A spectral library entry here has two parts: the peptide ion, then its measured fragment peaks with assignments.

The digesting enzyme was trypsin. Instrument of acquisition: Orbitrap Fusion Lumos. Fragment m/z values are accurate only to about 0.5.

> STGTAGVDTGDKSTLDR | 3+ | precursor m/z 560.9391
161.1/7 a2
171.1/2 b2-H2O
175.1/3 y1
189.1/7 b2
228.1/4 b3-H2O
329.3/2
347.3/2 b4
358.2/2
368.3/2
446.4/2 y8²⁺
473.4/2
483.3/3
491.2/3
492.5/10 y15-H2O³⁺
497.0/17 y9²⁺
500.1/3
501.2/2
504.3/4 y4
507.9/2
508.6/3
511.3/2
514.6/3
517.0/2
520.2/4
521.2/5
523.0/7
525.3/2
526.2/9
529.0/4
533.6/2
534.6/4
540.5/3
542.3/3
543.4/2
545.5/4
549.2/6
551.6/5
554.6/25 y10²⁺
555.4/11 parent-H2O³⁺
591.3/10 y5
603.9/9 y11²⁺
623.3/3
632.5/51 y12²⁺
659.0/5
668.1/55 y13²⁺
707.5/3
709.8/3
712.3/2
718.6/21 y14²⁺
719.4/4
729.1/4
738.1/23 y15-H2O²⁺
747.1/100 y15²⁺
788.6/2
797.6/4 y16²⁺
802.6/4
834.4/3 y7
891.5/11 y8
992.5/12 y9
1089.6/4 y10-H2O
1107.6/22 y10
1206.7/3 y11
1263.7/4 y12
1318.7/3
Match confidence: 99%

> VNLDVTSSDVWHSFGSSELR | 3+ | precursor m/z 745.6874
197.9/8
200.8/5
215.0/44
228.8/8
282.8/7
288.8/11
327.7/7
343.6/9
353.7/5
391.6/6
425.5/14
442.6/16
472.5/5
490.5/8
501.5/5
510.4/8 y9²⁺
511.2/12
591.6/4 y5
594.6/6
603.4/11 y10²⁺
604.2/6
605.5/4
648.5/20 y6
652.9/5 y11²⁺
653.6/8
676.5/6
704.5/5
710.7/10 y12²⁺
718.5/4
753.9/16 y13²⁺
754.8/7
788.7/7
795.6/28 y7
797.5/43 y14²⁺
798.3/16
813.5/7
839.0/7 y15-H2O²⁺
839.7/11
848.0/53 y15²⁺
848.8/80
864.6/5 y8-H2O
882.6/89 y8
888.8/12 y16-H2O²⁺
897.8/62 y16²⁺
912.5/5
937.4/5
946.4/17 y17-H2O²⁺ or y17-NH3²⁺
955.3/88 y17²⁺
1002.7/16 y18-H2O²⁺ or y9-NH3
1011.9/57 y18²⁺
1019.6/100 y9
1027.5/6
1059.9/6
1068.9/13 y19²⁺
1074.7/6
1114.6/5
1140.6/4
1187.6/5 y10-H2O
1205.7/85 y10
1304.7/18 y11
1419.7/15 y12
1506.7/17 y13
1593.8/19 y14
1694.8/12 y15
Match confidence: 90%